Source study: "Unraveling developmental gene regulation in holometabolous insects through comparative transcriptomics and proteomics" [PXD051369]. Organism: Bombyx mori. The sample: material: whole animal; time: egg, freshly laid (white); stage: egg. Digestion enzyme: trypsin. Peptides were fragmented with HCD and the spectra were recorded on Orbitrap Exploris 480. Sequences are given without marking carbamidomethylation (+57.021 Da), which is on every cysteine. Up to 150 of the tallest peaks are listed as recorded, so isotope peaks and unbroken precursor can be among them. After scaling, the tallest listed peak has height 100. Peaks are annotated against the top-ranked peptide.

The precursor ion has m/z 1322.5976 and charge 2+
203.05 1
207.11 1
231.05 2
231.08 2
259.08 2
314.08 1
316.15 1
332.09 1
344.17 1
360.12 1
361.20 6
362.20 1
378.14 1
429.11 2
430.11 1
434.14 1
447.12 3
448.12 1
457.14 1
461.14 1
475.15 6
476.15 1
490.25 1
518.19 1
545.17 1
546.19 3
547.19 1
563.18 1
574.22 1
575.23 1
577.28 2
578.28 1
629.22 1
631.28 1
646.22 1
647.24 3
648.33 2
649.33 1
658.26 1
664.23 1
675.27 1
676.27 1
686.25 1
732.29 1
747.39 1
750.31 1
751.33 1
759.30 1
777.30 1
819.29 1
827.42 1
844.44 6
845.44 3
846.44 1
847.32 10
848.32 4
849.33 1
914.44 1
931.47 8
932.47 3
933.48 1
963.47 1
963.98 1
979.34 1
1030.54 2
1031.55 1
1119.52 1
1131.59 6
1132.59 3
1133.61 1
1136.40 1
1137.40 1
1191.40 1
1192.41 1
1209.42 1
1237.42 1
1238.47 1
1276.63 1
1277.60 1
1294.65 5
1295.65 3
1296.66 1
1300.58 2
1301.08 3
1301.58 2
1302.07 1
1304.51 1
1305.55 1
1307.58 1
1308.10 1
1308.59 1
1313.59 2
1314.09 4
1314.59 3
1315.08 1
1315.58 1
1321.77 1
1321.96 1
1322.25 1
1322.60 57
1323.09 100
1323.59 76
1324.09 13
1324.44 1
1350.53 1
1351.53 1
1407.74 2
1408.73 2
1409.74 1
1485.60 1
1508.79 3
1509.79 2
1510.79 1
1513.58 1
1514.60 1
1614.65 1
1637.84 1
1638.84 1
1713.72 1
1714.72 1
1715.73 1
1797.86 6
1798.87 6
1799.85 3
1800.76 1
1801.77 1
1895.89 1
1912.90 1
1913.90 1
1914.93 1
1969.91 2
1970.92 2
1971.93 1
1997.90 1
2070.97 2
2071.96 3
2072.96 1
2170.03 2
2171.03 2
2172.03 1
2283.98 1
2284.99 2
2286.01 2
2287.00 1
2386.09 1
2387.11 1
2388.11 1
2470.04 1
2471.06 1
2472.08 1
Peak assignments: 361.20 is y2 +WR | 490.25 is y3 +E | 577.28 is y4 +S | 747.39 is y6 +VA | 844.44 is y7 +P | 931.47 is y8 +S | 1030.54 is y9 +V | 1131.59 is y10 +T | 1294.65 is y11 +Y | 1407.74 is y12 +L | 1508.79 is y13 +T | 1637.84 is y14 +E | 1797.86 is y15 +C | 1912.90 is y16 +D | 1969.91 is y17 +G | 2070.97 is y18 +T | 2170.03 is y19 +V | 2386.09 is y21 +TD | 259.08 is b2 +M(ox)E(-h2o) | 360.12 is b3 +T | 475.15 is b4 +D | 574.22 is b5 +V | 675.27 is b6 +T | 732.29 is b7 +G | 847.32 is b8 +D | 1136.40 is b10 +CE | 1350.53 is b12 +TL | 1513.58 is b13 +Y | 1614.65 is b14 +T | 1713.72 is b15 +V | 1800.76 is b16 +S | 2283.98 is b21 | 2470.04 is b22 +W | 344.17 is y2-NH3 | 631.28 is y5-NH3 | 827.42 is y7-NH3 | 914.44 is y8-NH3 | 457.14 is b4-H2O | 231.08 is a2 | 1485.60 is a13 | 1313.59 is p-H2O^2 | 1314.09 is p-NH3^2 | 316.15 is int(TDV) | 434.14 is int(TGDC) | 362.20 is y2+i | 476.15 is b4+i | 575.23 is b5+i | 578.28 is y4+i | 676.27 is b6+i | 845.44 is y7+i | 846.44 is y7+2i | 848.32 is b8+i | 849.33 is b8+2i | 932.47 is y8+i | 933.48 is y8+2i | 1031.55 is y9+i | 1132.59 is y10+i | 1137.40 is b10+i | 1295.65 is y11+i | 1296.66 is y11+2i | 1314.59 is p-NH3^2+i | 1315.08 is p-NH3^2+2i | 1315.58 is p-NH3^2+3i | 1351.53 is b12+i | 1509.79 is y13+i | 1510.79 is y13+2i | 1638.84 is y14+i | 1714.72 is b15+i | 1715.73 is b15+2i | 1798.87 is y15+i | 1801.77 is b16+i | 1913.90 is y16+i | 1970.92 is y17+i | 1971.93 is y17+2i | 2071.96 is y18+i | 2072.96 is y18+2i | 2171.03 is y19+i | 2172.03 is y19+2i | 2284.99 is b21+i | 2286.01 is b21+2i | 2287.00 is b21+3i | 2387.11 is y21+i | 2388.11 is y21+2i | 2471.06 is b22+i | 2472.08 is b22+2i
Putative peptide: M(ox)E(-h2o)TDVTGDCETLYTVSPVASEWR
Probability: 60%
Other contenders: M(ox)ETD(-h2o)VTGDCETLYTVSPVASEWR, 30%
The fragments leave the site open.
Neutral mass: 2643.181 Da